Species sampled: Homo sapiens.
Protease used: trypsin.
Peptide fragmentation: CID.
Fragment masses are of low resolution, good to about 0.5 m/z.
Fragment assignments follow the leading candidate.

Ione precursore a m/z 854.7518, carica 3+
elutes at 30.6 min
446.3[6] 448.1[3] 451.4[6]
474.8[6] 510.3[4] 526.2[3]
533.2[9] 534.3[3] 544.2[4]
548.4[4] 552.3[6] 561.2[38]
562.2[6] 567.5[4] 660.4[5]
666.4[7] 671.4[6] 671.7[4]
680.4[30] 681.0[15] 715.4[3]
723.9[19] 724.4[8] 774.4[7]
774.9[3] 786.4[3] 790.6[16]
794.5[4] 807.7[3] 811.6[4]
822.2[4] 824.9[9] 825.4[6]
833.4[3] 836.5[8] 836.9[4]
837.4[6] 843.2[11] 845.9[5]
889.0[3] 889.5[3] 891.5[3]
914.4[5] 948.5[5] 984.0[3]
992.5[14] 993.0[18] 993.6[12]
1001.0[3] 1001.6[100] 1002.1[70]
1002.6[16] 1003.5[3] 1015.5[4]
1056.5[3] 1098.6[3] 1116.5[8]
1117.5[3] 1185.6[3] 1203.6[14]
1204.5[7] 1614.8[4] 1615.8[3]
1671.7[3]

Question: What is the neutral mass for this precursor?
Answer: The neutral mass is 2561.234 Da, from (m/z − 1.00728) × 3.

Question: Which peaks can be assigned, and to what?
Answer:
y(5)++	446.3
b(4)	448.1
y(1)	451.4
y(6)++	474.8
y(7)++	510.3
a(5)	533.2
y(2)	552.3
b(5)	561.2
b(5) 13C	562.2
y(8)++	567.5
y(3)	666.4
y(10)++	680.4
y(11)++	723.9
y(12)++	774.4
b(7)	786.4
y(4)	794.5
y(13)++	824.9
b(16)++	836.5
y(14)++	889.0
y(5)	891.5
b(8)	914.4
y(6)	948.5
y(16)-H2O++	992.5
y(16)++	1001.6
b(9)	1015.5
b(20)++	1056.5
b(10)-H2O	1098.6
b(10)	1116.5
b(10) 13C	1117.5
b(11)-H2O	1185.6
b(11)	1203.6
b(11) 13C	1204.5
b(15)	1614.8
b(15) 13C	1615.8
b(16)	1671.7

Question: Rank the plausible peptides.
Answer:
1) NEM[+15.9949]GIPQQTTSPENAGPQNTK[+304.2071] (secure)

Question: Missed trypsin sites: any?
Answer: No missed cleavages.

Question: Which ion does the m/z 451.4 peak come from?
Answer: The signal at m/z 451.4 corresponds to y(1), namely the last residue (K), charge 1+.